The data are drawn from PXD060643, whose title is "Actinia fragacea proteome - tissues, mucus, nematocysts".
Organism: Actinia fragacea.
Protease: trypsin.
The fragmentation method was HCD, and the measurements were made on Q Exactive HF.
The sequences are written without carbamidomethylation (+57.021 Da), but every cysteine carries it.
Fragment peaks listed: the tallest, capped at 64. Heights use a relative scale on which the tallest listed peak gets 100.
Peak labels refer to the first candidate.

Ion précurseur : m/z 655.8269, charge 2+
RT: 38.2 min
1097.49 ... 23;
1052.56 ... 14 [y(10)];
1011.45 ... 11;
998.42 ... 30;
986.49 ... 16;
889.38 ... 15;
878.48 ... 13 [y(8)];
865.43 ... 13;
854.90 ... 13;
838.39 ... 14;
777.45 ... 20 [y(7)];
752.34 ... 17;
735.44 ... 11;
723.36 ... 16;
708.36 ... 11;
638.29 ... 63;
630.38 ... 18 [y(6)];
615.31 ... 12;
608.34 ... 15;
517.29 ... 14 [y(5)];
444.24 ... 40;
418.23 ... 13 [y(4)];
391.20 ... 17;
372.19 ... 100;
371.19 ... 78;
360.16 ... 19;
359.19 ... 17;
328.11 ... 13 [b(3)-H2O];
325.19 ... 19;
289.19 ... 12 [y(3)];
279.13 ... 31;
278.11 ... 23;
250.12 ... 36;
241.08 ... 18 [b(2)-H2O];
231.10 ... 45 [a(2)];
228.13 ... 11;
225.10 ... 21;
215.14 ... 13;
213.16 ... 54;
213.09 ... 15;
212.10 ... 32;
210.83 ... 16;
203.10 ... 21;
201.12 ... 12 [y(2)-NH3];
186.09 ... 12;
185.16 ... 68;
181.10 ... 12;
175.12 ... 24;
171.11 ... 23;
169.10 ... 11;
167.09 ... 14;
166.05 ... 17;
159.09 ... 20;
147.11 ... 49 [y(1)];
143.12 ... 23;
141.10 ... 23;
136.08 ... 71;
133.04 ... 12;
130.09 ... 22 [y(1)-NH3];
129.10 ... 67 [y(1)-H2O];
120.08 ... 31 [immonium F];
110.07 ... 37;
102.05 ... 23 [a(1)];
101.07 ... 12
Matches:
  EESSTFLVEAAK (99%)
Modified residues: none
Molecular formula: C57H91N13O22
Calculated monoisotopic mass: 1309.6402 Da
Bond coverage: 8 of 11
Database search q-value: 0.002
From protein: Vinculin (LOC116293823, A0A6P8HPZ5)
Position in protein: 81-92
Peptide ends: one end was not made by the enzyme
Residues the ladder does not order: none